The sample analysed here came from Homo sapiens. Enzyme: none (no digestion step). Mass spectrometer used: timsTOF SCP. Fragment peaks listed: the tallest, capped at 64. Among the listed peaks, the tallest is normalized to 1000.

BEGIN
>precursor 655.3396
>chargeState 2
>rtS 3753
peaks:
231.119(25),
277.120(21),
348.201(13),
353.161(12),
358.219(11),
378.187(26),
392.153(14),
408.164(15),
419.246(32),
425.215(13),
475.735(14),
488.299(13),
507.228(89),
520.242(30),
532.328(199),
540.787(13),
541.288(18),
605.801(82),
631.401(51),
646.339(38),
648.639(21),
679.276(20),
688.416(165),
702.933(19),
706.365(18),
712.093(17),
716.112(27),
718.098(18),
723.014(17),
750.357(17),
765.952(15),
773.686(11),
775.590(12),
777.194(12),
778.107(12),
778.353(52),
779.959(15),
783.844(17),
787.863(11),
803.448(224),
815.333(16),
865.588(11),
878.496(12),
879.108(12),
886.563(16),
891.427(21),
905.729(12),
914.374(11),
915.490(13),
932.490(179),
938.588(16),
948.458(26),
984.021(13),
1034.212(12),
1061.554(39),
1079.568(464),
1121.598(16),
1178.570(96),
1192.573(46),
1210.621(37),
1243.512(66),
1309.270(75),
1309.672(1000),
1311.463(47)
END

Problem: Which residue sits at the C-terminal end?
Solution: Leucine or isoleucine [L/I].

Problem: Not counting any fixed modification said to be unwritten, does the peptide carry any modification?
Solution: None to report.

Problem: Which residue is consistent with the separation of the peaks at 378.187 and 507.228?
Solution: Gap 129.041: glutamate (E), residue mass 129.043.

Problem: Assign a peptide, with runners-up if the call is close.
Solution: VMFEDGVLMRL
Probability: 99%

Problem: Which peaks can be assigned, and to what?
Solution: 1309.672 [precursor]; 1079.568 [y9]; 803.448 [y7]; 532.328 [y4]; 932.490 [y8]; 688.416 [y6]; 1178.570 [b10]; 507.228 [b4]; 605.801 [y10^2]; 778.353 [b7]; 631.401 [y5]; 1192.573 [y10-18]; 1061.554 [y9-18]; 646.339 [precursor-18^2]; 1210.621 [y10]; 419.246 [y3]; 378.187 [b3]; 231.119 [b2]; 277.120 [int. FE]; 891.427 [b8]; 679.276 [b6]; 750.357 [a7]; 408.164 [int. MFE]; 392.153 [int. FED]